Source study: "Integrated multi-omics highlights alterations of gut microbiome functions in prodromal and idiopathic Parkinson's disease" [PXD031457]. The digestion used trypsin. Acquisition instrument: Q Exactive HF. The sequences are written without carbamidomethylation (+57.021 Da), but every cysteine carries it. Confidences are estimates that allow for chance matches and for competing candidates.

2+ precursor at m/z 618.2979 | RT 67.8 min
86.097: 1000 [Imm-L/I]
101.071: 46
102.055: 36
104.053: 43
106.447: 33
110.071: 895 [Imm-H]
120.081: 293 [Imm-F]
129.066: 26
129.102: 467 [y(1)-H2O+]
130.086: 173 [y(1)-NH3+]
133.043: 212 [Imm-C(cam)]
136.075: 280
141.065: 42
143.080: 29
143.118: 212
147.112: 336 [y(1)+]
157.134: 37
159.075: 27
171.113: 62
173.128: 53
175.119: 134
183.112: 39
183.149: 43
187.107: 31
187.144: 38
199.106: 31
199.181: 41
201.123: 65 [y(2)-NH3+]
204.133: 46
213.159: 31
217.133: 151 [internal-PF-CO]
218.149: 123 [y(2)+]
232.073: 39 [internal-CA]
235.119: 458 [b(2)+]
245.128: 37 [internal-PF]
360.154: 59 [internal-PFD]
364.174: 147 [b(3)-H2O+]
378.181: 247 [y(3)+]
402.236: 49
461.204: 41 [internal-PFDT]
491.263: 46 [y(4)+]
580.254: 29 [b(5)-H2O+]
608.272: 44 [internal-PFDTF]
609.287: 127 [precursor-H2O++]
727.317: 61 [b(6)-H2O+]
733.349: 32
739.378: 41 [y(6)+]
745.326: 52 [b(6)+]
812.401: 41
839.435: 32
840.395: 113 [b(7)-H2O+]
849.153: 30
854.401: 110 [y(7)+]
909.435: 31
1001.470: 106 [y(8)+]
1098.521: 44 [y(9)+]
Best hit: HPFDTFICAK - 99%
Molecular formula: C57H82N14O15S
Theoretical neutral mass: 1234.5805 Da
Share of listed intensity explained: 78%
Bond coverage: 8 of 9
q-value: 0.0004
Precursor neutral mass: 1234.581 Da
Stretches of unproven order: T5-F6